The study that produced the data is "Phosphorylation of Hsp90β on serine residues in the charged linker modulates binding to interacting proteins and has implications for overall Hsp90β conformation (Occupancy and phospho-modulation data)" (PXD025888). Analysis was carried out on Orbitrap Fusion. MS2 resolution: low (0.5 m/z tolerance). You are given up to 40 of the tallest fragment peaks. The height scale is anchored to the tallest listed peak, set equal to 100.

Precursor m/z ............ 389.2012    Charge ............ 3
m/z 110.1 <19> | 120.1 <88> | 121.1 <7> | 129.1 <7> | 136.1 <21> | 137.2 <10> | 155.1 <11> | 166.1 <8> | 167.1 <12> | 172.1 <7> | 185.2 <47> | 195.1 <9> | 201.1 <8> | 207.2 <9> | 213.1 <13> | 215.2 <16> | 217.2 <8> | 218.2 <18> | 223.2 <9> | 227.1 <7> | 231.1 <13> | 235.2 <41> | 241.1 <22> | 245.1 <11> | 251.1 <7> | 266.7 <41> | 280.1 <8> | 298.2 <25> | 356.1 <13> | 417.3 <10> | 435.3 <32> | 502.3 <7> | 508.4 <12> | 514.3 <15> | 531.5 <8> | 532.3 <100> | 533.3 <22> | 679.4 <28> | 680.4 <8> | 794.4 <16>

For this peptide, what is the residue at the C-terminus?
Arginine [R].

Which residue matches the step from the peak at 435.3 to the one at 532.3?
The residue mass of proline (P) is 97.1, which matches the gap of 97.0.

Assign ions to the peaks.
110.1 immonium H | 120.1 immonium F | 167.1 y1-H2O | 185.2 y1 | 215.2 a2 | 218.2 y3(2+) | 235.2 b4-H2O(2+) | 266.7 y4(2+) | 280.1 y2-H2O | 298.2 y2 | 417.3 y3-H2O | 435.3 y3 | 532.3 y4 | 533.3 y4 isotope | 679.4 y5 | 680.4 y5 isotope | 794.4 y6

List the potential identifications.
  IEEDFPHIR[Label:13C(6)15N(4)]: 99%